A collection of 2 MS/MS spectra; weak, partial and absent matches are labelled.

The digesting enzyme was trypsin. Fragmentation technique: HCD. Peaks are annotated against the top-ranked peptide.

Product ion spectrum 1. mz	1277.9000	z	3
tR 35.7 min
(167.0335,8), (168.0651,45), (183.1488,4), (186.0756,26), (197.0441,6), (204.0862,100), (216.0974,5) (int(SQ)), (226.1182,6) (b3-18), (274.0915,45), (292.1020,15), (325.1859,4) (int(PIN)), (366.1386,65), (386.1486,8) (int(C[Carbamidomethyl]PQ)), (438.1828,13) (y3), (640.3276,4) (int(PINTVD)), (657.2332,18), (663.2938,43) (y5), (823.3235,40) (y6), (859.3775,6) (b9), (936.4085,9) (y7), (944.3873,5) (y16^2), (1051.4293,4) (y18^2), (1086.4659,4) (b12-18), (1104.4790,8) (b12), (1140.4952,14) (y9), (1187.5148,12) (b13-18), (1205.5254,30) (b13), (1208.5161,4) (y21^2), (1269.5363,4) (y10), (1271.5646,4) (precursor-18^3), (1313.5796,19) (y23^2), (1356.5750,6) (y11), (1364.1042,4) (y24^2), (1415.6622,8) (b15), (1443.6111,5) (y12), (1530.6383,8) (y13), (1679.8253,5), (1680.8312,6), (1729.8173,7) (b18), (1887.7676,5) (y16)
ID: VGSQGSDLDSSATPINTVDVNNESSSEGFIC[Carbamidomethyl]PQC[Carbamidomethyl]MK as its M+1 isotope, probable
Modifications: carbamidomethylation on C31 and carbamidomethylation on C34; Molecular formula: C155H248N44O63S3; Measured neutral mass: 3830.678 Da (M+1 peak); Residues the ladder does not order: V1-D9, S10-A12, P14-I15, N16-V18, D19-V20, N21-E23, G28-F29, P32-Q33, C34-K36

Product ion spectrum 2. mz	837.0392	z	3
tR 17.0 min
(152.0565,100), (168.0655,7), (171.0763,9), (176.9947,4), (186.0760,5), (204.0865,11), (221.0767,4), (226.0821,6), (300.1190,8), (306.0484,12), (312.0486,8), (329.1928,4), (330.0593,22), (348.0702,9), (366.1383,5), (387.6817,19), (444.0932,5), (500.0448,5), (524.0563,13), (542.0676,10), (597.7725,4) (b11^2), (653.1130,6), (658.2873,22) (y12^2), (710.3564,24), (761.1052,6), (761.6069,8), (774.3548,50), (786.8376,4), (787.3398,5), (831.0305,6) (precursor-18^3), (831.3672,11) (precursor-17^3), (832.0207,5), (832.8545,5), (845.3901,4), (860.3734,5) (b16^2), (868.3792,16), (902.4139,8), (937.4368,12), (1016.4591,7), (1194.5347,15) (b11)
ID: GTPHSHQPQHSDHDASNSGM[Oxidation]LPR, uncertain
Measured neutral mass: 2508.096 Da